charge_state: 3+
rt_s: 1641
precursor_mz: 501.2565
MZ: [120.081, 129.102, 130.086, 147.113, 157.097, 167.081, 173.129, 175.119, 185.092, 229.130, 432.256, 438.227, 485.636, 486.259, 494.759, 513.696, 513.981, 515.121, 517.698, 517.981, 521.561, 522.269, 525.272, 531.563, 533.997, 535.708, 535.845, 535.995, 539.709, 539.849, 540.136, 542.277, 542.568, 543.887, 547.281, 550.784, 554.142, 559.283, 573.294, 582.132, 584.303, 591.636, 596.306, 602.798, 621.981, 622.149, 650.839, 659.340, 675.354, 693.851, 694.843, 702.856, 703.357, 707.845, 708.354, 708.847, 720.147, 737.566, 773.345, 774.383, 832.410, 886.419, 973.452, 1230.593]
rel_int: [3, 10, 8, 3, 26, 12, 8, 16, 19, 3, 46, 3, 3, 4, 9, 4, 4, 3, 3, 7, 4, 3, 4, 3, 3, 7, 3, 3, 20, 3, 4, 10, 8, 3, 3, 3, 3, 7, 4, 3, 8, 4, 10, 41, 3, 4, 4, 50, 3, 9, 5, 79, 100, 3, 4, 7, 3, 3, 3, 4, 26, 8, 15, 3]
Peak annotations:
mz,ion
175.119,y1 +R
432.256,y4 +SVA
547.281,y5 +D
832.410,y8 +PTS
494.759,y9 2+ +R
559.283,y10 2+ +E
602.798,y11 2+ +S
659.340,y12 2+ +L
702.856,y13 2+ +S
185.092,b2 +PS
229.130,y2-NH3
693.851,y13-H2O 2+
167.081,b2-H2O
157.097,a2
703.357,y13 2+ M+1
Call: PSLSERPTSDSVAR
Estimated probability: 99%
Modified residues: none | Elemental formula: C61H104N20O24 | Calculated monoisotopic mass: 1500.7532 Da | Error: -3.7 ppm | Bonds covered: 9 of 13

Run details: The sample was prepared from Homo sapiens. For these spectra the fragmentation method was HCD.